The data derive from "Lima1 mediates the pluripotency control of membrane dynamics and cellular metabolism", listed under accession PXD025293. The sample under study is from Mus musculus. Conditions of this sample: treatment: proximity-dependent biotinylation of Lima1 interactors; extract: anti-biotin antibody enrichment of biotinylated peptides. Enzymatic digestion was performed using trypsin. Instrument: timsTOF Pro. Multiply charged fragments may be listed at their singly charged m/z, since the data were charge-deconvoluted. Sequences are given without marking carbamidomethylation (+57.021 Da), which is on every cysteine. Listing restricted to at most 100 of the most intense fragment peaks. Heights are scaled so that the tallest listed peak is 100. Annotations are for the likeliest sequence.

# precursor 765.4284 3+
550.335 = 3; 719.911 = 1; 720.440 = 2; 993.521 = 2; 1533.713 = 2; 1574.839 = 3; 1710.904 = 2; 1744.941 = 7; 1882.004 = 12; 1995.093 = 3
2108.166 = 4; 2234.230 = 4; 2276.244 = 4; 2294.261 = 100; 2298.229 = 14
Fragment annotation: y(8) = 993.521; y(14) = 1574.839; y(16) = 1744.941; y(17) = 1882.004; y(18) = 1995.093; y(19) = 2108.166; b(5) = 550.335; b(7) = 720.440; b(14)^2 = 719.911; prec = 2294.261
Sequence: SVIIHGIGPQSVLHTLTQHTR
Assignment confidence: very likely
Mods: none
Calculated monoisotopic mass: 2293.2655 Da
Bonds covered: 7 of 20
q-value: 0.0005
Protein: WD repeat, SAM and U-box domain-containing protein 1 (Wdsub1, Q9D0I6)
Taxon: Mus musculus
Precursor neutral mass: 2293.263 Da